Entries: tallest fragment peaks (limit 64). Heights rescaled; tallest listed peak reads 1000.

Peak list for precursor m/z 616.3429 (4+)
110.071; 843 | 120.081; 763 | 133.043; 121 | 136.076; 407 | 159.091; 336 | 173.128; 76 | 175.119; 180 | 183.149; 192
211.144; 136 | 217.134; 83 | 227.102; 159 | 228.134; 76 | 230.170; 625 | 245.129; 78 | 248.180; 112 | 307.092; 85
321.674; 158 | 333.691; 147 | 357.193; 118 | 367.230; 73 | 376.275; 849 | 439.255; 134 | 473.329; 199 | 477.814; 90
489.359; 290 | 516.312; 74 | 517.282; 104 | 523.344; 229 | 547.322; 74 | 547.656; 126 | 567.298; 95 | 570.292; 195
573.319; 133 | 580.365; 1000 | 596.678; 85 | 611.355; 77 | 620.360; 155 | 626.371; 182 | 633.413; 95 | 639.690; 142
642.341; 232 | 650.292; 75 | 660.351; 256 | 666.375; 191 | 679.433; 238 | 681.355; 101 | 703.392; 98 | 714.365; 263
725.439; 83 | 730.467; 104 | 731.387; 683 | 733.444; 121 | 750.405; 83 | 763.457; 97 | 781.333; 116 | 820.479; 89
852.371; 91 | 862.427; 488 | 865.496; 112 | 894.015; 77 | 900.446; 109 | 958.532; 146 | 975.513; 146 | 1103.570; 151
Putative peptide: (+229.16)-AGGSASAMLQPLLDNQVGFK(+229.16)
Confidence: 0.99
Competing matches: n/a
PTMs: a TMT 6/10/11-plex tag on the N-terminus and a TMT 6/10/11-plex tag on K20
Precursor mass error: +0.8 ppm
Cleavages seen: 10 of 19
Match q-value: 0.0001
Measured neutral mass: 2461.342 Da
Peak annotations: y3 at 580.365; y1 at 376.275; imm. F at 120.081; b7 at 731.387; whole tag at 230.170; b8 at 862.427; b6 at 660.351; y4 at 679.433; b6-H2O at 642.341; y2 at 523.344; b10 at 1103.570; b9 at 975.513; internal-PLLD at 439.255; b5 at 573.319; internal-PLLDNQ at 681.355; a7 at 703.392

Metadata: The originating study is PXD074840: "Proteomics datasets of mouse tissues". The sample was taken from Mus musculus. The sample: strain: C57BL/6N; sex: male and female mixed in TMT set. Peptides were produced with trypsin as the protease. MS instrument: Orbitrap Exploris 240 | fragmentation: HCD.